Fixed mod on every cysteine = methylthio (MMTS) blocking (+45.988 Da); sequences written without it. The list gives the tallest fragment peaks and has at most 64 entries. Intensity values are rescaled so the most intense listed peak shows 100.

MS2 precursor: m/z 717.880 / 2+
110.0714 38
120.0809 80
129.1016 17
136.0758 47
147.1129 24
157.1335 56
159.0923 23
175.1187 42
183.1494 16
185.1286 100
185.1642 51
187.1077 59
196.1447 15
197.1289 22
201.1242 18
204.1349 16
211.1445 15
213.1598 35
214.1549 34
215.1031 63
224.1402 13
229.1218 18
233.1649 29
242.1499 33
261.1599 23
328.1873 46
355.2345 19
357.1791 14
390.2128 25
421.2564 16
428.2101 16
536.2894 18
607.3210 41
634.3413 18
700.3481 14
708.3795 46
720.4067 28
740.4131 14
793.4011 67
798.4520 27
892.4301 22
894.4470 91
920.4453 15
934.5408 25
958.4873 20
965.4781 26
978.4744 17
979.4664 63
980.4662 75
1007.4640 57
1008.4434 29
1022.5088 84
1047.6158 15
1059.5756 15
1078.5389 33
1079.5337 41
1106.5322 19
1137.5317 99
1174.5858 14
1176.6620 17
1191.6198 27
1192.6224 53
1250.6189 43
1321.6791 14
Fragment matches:
120.08	imm(F)
157.13	a2+
159.09	imm(W)
175.12	y1+
185.13	b2+
357.18	ALDG internal
421.26	y3+
536.29	y4+
607.32	y5+
793.40	y6+
894.45	y7+
965.48	y8+
1022.51	y9+
1137.53	y10+
1250.62	y11+
Matches:
1. LALDGATWADVFR (90%)
Chemical formula: C66H99N17O19
Calculated monoisotopic mass: 1433.7303 Da
Bonds covered: 10 of 12
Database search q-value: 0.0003
Probably co-isolated: DVLVSGYYFWGK/2 at m/z 717.37, with y1+ 147.11, y2+ 204.13, b2+ 215.10, b3+ 328.19, y3+ 390.21, y5+ 700.35, y8+ 1007.46, y9+ 1106.53

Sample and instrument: The sample was taken from Rattus norvegicus. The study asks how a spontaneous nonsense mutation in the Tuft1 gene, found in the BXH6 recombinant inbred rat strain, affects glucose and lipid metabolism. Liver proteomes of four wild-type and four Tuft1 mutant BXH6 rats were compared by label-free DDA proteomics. Sample details: strain: BXH6 recombinant inbred; material: liver; genotype: Tuft1 nonsense mutant. Proteins were cut into peptides with trypsin. Acquired on Orbitrap Exploris 480 with HCD.